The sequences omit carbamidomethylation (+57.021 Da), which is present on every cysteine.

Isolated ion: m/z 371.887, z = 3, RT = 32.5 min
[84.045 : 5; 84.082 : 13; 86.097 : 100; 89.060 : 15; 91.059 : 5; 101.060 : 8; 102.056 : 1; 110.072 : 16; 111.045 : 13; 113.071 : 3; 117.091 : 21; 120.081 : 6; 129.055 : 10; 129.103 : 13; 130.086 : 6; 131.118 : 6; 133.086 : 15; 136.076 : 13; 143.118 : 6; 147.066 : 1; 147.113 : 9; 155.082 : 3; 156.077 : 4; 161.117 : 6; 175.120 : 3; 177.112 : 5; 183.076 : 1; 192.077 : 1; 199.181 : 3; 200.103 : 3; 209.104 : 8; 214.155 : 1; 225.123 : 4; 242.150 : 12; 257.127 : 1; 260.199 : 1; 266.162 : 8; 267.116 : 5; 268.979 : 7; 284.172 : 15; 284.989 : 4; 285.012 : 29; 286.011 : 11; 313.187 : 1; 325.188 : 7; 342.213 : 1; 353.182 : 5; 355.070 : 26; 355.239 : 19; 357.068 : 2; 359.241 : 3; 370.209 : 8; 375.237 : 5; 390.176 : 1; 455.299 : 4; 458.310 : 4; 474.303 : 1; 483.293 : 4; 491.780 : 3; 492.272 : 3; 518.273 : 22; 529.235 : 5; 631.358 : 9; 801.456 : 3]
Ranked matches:
1. IQAGIIYAHK (0.99)
Modifications: none | Share of listed intensity explained: 52% | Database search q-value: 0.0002 | Measured neutral mass: 1112.639 Da
Peak identities: y1 at 147.113; y2 at 284.172; y4 at 518.273; y5 at 631.358; y7 at 801.456; b2 at 242.150; b3 at 313.187; b4 at 370.209; b5 at 483.293; y1-H2O at 129.103; y1-NH3 at 130.086; y2-H2O at 266.162; y9-NH3(2+) at 492.272; b2-NH3 at 225.123; b4-NH3 at 353.182; a2 at 214.155; a4 at 342.213; a5 at 455.299; internal-QA at 200.103; internal-AH at 209.104; internal-QAG at 257.127; imm Q-NH3 at 84.045; imm K-NH3 at 84.082; imm L/I at 86.097; imm H at 110.072; imm Y at 136.076

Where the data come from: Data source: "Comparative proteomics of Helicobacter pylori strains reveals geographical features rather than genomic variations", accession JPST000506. Sample details: organism: Helicobacter pylori. Digested with trypsin.